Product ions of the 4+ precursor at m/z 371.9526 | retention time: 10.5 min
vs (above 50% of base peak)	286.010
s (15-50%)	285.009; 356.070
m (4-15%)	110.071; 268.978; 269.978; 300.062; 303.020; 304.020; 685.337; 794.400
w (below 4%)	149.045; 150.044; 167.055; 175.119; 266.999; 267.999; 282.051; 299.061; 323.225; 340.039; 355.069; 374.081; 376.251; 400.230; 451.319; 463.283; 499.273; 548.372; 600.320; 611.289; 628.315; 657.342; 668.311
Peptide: RRGEEGHDPK[TMTpro]
ID confidence: 0.90
Alternative assignments: -
Calculated mass: 1483.7816 Da; Mass error: -0.2 ppm; Explained intensity: 11%; Organism: Mus musculus; Neutral mass: 1483.781 Da
Fragment ions:
451.32: y1
548.37: y2
499.27: b4
628.32: b5
685.34: b6
611.29: b5-NH3
668.31: b6-NH3
600.32: a5
657.34: a6
110.07: H immonium

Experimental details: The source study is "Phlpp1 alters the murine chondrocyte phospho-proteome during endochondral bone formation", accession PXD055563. The biological material was derived from Mus musculus. Sample conditions: material: chondrocytes; extract: total protein (unenriched); fraction: 06. Digested with trypsin. The mass spectrometer was Orbitrap Fusion Lumos.